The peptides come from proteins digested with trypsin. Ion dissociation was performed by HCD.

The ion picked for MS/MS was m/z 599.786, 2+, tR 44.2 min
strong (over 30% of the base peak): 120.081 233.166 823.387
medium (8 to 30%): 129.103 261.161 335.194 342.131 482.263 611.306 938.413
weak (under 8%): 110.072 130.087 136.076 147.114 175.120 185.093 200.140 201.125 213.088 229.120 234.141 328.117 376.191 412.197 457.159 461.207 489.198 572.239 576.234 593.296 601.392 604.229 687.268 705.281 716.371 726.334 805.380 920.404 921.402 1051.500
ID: FIDPDEFTSK
ID confidence: high
Calculated monoisotopic mass: 1197.5554 Da
Measured neutral mass: 1197.557 Da
Order not fixed by the main ion series: T8-S9
Fragment ions: 120.081 imm F, 129.103 y1-H2O, 130.087 y1-NH3, 147.114 y1, 185.093 internal DP-CO, 201.125 internal ID-CO, 213.088 internal DP, 229.120 internal ID, 233.166 a2, 261.161 b2, 328.117 internal DPD, 335.194 y3, 342.131 internal PDE, 376.191 b3, 412.197 y7^2, 457.159 internal DPDE, 482.263 y4, 489.198 internal PDEF, 593.296 y5-H2O, 611.306 y5, 726.334 y6, 805.380 y7-H2O, 823.387 y7, 920.404 y8-H2O, 921.402 y8-H2O M+1, 938.413 y8, 1051.500 y9